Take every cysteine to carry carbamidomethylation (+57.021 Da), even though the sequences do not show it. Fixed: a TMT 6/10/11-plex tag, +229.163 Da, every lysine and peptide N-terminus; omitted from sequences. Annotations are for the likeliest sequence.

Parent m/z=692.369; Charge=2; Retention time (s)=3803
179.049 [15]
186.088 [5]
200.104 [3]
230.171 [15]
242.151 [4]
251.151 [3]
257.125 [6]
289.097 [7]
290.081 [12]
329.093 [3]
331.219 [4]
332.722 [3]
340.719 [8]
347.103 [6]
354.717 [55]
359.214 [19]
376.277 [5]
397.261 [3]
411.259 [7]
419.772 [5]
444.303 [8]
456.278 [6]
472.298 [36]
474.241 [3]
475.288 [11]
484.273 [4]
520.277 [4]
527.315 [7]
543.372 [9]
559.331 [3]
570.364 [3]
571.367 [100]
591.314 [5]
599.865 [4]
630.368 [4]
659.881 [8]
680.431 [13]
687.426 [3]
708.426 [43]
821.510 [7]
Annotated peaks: 179.049 -> y1, 359.214 -> b1, 472.298 -> b2, 571.367 -> b3, 708.426 -> b4, 821.510 -> b5, 411.259 -> b5++, 475.288 -> b6++, 289.097 -> y2-H2O, 290.081 -> y2-NH3, 347.103 -> y3-NH3, 331.219 -> a1, 444.303 -> a2, 543.372 -> a3, 680.431 -> a4, 186.088 -> GQ internal, 200.104 -> QA internal, 242.151 -> IQ internal, 251.151 -> HI internal, 257.125 -> QAG internal, 230.171 -> cleaved tag
Candidate: EIVHIQAGQC
How sure: 50%
Next best: EIVHLQAGQC (prob. 50%)
These differ only by I and L, which have the same mass.
Measured neutral mass: 1382.723 Da

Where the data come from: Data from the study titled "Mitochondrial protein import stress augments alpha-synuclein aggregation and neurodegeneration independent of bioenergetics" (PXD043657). Species: Mus musculus. Experimental condition: material: spinal cord, Triton X-100 insoluble fraction; extract: 0.5% Triton X-100 insoluble fraction. The digesting enzyme was trypsin. Instrument for these spectra: Orbitrap Fusion Lumos.